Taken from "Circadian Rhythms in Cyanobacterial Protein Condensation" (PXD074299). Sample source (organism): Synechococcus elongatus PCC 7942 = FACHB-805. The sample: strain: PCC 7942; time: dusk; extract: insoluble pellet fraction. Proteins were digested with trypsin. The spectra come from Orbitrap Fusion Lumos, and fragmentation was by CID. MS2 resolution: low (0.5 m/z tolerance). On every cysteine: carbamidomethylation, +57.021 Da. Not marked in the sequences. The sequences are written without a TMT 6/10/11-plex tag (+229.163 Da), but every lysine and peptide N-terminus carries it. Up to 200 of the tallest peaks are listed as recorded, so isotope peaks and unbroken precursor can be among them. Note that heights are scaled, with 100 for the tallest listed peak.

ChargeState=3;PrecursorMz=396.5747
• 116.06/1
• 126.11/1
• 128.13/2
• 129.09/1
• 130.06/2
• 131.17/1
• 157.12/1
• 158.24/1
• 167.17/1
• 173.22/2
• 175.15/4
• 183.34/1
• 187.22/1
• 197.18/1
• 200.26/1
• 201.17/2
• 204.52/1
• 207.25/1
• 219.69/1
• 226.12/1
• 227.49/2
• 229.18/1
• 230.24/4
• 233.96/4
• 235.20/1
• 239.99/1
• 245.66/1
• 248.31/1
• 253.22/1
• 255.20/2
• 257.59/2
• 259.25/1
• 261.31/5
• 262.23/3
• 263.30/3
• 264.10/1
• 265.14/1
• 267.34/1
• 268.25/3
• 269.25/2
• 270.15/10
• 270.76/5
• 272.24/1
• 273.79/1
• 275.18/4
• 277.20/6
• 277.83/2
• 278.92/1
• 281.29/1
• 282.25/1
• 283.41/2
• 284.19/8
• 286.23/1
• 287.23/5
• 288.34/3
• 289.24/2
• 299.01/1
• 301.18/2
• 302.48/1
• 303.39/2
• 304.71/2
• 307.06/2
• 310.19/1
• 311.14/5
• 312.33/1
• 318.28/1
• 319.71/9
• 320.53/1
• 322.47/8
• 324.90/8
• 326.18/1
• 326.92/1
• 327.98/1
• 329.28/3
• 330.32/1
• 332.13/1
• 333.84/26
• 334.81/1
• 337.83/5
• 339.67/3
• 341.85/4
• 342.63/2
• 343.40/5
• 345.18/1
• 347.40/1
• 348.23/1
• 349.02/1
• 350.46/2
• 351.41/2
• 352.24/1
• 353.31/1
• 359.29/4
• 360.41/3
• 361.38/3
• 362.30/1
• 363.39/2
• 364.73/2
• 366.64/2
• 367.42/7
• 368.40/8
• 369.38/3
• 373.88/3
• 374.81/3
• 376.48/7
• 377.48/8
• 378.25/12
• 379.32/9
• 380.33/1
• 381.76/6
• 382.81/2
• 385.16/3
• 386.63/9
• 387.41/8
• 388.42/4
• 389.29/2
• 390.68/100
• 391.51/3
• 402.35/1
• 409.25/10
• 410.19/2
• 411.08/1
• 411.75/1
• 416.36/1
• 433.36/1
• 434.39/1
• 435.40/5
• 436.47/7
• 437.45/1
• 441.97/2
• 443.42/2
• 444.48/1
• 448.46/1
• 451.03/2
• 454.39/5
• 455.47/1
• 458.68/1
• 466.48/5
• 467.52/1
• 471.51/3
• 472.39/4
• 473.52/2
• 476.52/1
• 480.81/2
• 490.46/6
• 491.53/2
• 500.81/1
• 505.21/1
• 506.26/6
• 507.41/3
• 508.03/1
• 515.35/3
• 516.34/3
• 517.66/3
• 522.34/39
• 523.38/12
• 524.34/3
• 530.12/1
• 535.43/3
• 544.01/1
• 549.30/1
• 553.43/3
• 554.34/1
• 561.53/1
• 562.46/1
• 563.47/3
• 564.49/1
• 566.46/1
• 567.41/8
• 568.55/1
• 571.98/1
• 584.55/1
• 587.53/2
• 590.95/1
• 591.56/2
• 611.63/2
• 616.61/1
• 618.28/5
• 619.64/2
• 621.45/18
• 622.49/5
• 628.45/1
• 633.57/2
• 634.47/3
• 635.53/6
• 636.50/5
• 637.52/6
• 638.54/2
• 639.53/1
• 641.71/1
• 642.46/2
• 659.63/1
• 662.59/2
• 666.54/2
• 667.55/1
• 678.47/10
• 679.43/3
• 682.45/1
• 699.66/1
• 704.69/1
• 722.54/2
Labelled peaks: 175.15 y1, 409.25 y3, 522.34 y4, 329.28 b1, 553.43 b3, 333.84 b4++, 410.19 y3 isotope, 523.38 y4 isotope, 554.34 b3 isotope
Candidate sequences:
#1 VHSLLFSR: good, 90%
Modified residues: only the fixed ones; Molecular formula: C52[13C]4H91N14[15N]O13; Cleavages seen: 5 of 7; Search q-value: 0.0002; Organism: Synechococcus elongatus; Neutral mass: 1186.702 Da